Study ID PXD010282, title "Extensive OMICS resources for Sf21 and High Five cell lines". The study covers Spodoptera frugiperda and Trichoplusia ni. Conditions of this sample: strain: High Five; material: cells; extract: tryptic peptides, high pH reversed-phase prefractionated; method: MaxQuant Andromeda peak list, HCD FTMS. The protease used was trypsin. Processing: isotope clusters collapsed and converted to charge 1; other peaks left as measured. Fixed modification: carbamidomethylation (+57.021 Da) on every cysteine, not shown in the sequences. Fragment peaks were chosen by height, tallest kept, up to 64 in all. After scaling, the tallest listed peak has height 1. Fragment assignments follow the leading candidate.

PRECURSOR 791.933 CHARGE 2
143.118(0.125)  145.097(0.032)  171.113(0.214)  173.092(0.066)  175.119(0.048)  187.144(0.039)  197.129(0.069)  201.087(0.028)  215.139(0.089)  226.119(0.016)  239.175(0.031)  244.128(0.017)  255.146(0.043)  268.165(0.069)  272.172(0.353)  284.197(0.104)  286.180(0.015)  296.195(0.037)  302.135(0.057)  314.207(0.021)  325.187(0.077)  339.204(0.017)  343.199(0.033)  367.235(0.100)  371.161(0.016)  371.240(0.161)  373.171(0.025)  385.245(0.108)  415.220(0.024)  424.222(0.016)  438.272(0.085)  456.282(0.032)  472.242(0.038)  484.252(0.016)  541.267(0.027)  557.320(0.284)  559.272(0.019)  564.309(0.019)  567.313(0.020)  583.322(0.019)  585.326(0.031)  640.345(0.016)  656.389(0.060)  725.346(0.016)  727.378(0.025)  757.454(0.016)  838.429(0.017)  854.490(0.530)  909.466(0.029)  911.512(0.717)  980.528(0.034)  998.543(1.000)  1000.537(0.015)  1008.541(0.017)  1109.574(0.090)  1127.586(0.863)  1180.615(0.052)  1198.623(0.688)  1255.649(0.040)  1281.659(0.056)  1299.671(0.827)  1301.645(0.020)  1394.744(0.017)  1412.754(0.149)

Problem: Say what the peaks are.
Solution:
* 175.119 = y1 +R
* 272.172 = y2 +P
* 371.240 = y3 +V
* 557.320 = y4 +W
* 656.389 = y5 +V
* 854.490 = y7 +PT
* 911.512 = y8 +G
* 998.543 = y9 +S
* 1127.586 = y10 +E
* 1198.623 = y11 +A
* 1299.671 = y12 +T
* 1412.754 = y13 +I
* 171.113 = b2 +AV
* 284.197 = b3 +I
* 385.245 = b4 +T
* 456.282 = b5 +A
* 585.326 = b6 +E
* 255.146 = y2-NH3
* 980.528 = y9-H2O
* 1109.574 = y10-H2O
* 1180.615 = y11-H2O
* 1281.659 = y12-H2O
* 1394.744 = y13-H2O
* 367.235 = b4-H2O
* 438.272 = b5-H2O
* 567.313 = b6-H2O
* 909.466 = b10-H2O
* 1008.541 = b11-H2O
* 143.118 = a2
* 145.097 = TA-CO internal
* 173.092 = TA internal
* 187.144 = IT-CO internal
* 197.129 = VP internal
* 201.087 = AE internal
* 215.139 = IT internal
* 296.195 = VIT-H2O internal
* 302.135 = TAE internal
* 314.207 = VIT internal
* 415.220 = ITAE internal
* 583.322 = PTVWV internal

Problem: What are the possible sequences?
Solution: AVITAESGPTVWVPR
Assignment confidence: confident, 99%
Other contenders: none found

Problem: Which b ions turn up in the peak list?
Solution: b2, b3, b4, b5 and b6.

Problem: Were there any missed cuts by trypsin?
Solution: No site was missed.

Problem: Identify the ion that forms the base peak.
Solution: The peak at m/z 998.543 belongs to y9, i.e. the last 9 residues (SGPTVWVPR), charge 1+.

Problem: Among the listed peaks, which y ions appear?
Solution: y1, y2, y3, y4, y5, y7, y8, y9, y10, y11, y12 and y13.